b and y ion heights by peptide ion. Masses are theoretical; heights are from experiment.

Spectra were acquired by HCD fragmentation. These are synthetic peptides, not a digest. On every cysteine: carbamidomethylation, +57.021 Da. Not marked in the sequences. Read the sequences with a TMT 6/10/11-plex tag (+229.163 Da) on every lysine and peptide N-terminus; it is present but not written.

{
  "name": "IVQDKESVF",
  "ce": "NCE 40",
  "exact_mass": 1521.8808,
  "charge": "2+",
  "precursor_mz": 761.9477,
  "mz": [166.086,343.254,442.323,521.837,570.381,586.358,629.874,679.408,685.408,838.487,953.514,1081.573,1180.641],
  "RelativeIntensity": [2,100,41,8,18,29,29,7,52,27,7,5,9],
  "ann": ["y1+","b1+","b2+","b5++","b3+","b6++","b7++","b8++","b4+","y5+","y6+","y7+","y8+"]
}

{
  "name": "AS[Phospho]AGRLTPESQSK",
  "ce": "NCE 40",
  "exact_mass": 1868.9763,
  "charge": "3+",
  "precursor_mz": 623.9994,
  "mz": [301.207,376.276,376.686,452.750,463.308,468.206,503.274,666.378,678.398,701.896,807.441,904.494,1005.541,1118.625],
  "RelativeIntensity": [40,85,28,32,83,7,7,10,88,33,77,100,9,12],
  "ann": ["b1+","y1+","b5++","y6++","y2+","b2+","y7++","y10++","y4+","y11++","y5+","y6+","y7+","y8+"]
}

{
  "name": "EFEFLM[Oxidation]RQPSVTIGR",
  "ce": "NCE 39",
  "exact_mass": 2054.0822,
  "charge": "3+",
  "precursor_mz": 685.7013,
  "mz": [175.119,232.140,345.224,359.213,365.216,429.246,446.272,506.281,507.296,545.341,599.810,632.373,635.324,710.890,729.425,755.882,782.392,805.416,848.946,855.940,857.484,895.476,912.482,940.993],
  "RelativeIntensity": [68,19,14,43,11,8,22,24,21,14,6,23,82,4,100,6,64,4,2,4,25,33,2,2],
  "ann": ["y1+","y2+","y3+","b1+","y7++","y8++","y4+","b2+","y9++","y5+","b7++","y6+","b3+","y12++","y7+","b10++","b4+","b11++","y14++","b12++","y8+","b5+","b13++","b14++"]
}

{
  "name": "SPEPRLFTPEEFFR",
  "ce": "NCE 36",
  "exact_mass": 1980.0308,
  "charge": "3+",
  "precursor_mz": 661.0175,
  "mz": [175.119,317.202,322.187,398.729,412.701,463.224,469.256,528.806,543.298,579.329,598.298,671.351,692.377,719.878,727.341,756.898,824.394,830.433,832.925,903.967,925.441,1072.510,1185.594],
  "RelativeIntensity": [20,18,2,9,4,1,10,1,73,4,9,1,10,100,2,20,20,8,7,4,7,8,9],
  "ann": ["y1+","b1+","y2+","b5++","y6++","y7++","y3+","b7++","b3+","b8++","y4+","y10++","b10++","y11++","y5+","b11++","y6+","b12++","y13++","b13++","y7+","y8+","y9+"]
}

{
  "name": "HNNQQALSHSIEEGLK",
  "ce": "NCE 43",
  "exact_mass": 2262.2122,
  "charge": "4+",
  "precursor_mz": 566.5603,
  "mz": [184.118,241.140,298.161,362.190,367.229,376.276,420.553,426.220,449.564,461.738,481.272,489.360,546.381,595.315,673.842,675.424,723.374,804.466,851.432,917.551,922.469,1004.583,1035.553,1122.585],
  "RelativeIntensity": [12,26,47,35,57,100,5,21,4,22,31,19,55,24,4,27,14,35,4,13,5,13,7,4],
  "ann": ["b1++","b2++","b3++","b4++","b1+","y1+","b9+++","b5++","b10+++","b6++","b2+","y2+","y3+","b3+","b10++","y4+","b4+","y5+","b5+","y6+","b6+","y7+","b7+","b8+"]
}

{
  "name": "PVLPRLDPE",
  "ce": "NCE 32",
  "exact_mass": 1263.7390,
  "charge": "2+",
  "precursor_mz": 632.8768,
  "mz": [245.113,396.768,426.291,510.824,539.375,726.378,839.462],
  "RelativeIntensity": [4,2,2,100,5,2,1],
  "ann": ["y2+","b5++","b2+","b7++","b3+","y6+","y7+"]
}

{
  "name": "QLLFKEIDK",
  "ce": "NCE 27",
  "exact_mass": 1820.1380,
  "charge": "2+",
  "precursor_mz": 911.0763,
  "mz": [358.229,376.276,471.313,491.303,584.397,604.387,619.381,665.929,723.442,731.465,732.466,733.429,1090.687,1217.766,1237.756,1330.850,1350.840,1445.877,1463.924],
  "RelativeIntensity": [14,100,12,9,12,11,3,4,34,6,13,8,7,7,8,6,5,39,8],
  "ann": ["b1+","y1+","b2+","y2+","b3+","y3+","y6++","b7++","b8++","b4+","y8++","y4+","y5+","b6+","y6+","b7+","y7+","b8+","y8+"]
}

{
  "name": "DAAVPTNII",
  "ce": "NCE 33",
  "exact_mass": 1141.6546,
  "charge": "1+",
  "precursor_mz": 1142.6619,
  "mz": [345.197,416.234,487.271,557.329,586.340,656.398,683.393,784.440,898.483,1011.567],
  "RelativeIntensity": [8,14,86,9,100,1,2,4,10,6],
  "ann": ["b1+","b2+","b3+","y5+","b4+","y6+","b5+","b6+","b7+","b8+"]
}

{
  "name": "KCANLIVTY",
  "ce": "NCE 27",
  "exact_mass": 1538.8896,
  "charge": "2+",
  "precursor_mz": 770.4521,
  "mz": [182.081,283.129,382.197,466.773,523.315,579.857,587.428,629.391,679.915,747.459,932.539,1045.623,1158.707,1257.775],
  "RelativeIntensity": [1,7,1,5,33,87,1,100,49,1,2,5,9,5],
  "ann": ["y1+","y2+","y3+","b4++","b5++","b6++","b1+","b7++","b8++","b2+","b4+","b5+","b6+","b7+"]
}